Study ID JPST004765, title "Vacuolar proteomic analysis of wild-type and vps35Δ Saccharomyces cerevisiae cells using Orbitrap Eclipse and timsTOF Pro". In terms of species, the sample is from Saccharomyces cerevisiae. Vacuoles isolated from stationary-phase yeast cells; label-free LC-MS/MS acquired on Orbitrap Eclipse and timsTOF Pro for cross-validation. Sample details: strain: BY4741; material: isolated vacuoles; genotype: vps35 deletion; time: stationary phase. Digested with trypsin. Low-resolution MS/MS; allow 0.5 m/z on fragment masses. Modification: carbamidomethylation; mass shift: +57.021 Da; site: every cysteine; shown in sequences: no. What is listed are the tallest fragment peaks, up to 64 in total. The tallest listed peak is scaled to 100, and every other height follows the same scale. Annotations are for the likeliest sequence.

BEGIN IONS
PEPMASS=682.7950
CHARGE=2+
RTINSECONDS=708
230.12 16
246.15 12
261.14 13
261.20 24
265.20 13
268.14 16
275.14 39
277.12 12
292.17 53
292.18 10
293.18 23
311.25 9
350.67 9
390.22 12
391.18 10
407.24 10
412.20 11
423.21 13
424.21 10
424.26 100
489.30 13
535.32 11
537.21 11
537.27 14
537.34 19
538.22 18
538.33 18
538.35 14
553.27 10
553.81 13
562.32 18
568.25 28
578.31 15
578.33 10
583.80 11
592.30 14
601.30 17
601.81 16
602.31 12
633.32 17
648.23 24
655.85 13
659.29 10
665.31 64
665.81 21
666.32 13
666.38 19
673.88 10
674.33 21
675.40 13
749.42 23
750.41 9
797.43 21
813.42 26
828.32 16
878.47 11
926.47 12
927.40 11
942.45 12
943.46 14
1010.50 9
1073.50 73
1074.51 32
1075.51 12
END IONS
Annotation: y2 261.20, b2-NH3 275.14, b2 292.17, y3-NH3 or y6++ 407.24, b3 423.21, y3 424.26, y4 537.34, y9++ 601.30, y5 666.38, precursor-H2O++ 673.88, y6 813.42, b6 828.32, y7 942.45, y8 1073.50, y8 13C 1074.51
Interpretation: YQMEM[Oxidation]EIYNK
Probability: 0.80
Other contenders: YQM[Oxidation]EMEIYNK, 0.15
These differ only in where the modification sits.
Protein match: Non-histone protein 10 (NHP10, Q03435); Position in protein: 150-159; Precursor neutral mass: 1363.575 Da